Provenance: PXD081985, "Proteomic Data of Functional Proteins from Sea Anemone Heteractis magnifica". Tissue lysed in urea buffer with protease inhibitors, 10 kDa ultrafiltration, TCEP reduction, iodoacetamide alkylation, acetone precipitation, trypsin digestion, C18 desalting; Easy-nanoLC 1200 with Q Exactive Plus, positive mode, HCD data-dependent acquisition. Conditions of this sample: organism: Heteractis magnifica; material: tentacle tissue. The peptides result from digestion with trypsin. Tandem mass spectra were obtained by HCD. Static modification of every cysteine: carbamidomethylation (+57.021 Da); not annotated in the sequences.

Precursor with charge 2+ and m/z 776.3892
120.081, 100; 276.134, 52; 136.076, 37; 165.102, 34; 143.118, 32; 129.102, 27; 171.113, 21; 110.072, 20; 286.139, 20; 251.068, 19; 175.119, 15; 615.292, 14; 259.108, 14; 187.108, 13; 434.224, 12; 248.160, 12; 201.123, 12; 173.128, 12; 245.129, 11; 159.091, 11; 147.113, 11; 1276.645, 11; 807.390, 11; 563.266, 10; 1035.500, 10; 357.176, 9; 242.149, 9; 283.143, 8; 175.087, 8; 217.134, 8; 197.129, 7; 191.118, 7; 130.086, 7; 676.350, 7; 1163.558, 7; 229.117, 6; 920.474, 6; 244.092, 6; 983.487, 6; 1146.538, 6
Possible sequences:
1. FQIQDIMIEGETK | firm, 99%
Mods: none; Calculated mass: 1550.7650 Da; Error: -0.8 ppm; Intensity explained: 55%; Cleavages seen: 10 of 12; Observed mass: 1550.764 Da; Residues the ladder does not order: F1-Q2, G10-E11
Fragment annotation: imm. F at 120.081 | y1-H2O+ at 129.102 | y1-NH3+ at 130.086 | y1+ at 147.113 | DI-CO internal at 201.123 | DI internal at 229.117 | QI internal at 242.149 | QD internal at 244.092 | IM internal at 245.129 | y2+ at 248.160 | b2-NH3+ at 259.108 | b2+ at 276.134 | IQD internal at 357.176 | y4+ at 434.224 | y5+ at 563.266 | y6+ at 676.350 | y7+ at 807.390 | y8+ at 920.474 | y9+ at 1035.500 | y10-NH3+ at 1146.538 | y10+ at 1163.558 | y11+ at 1276.645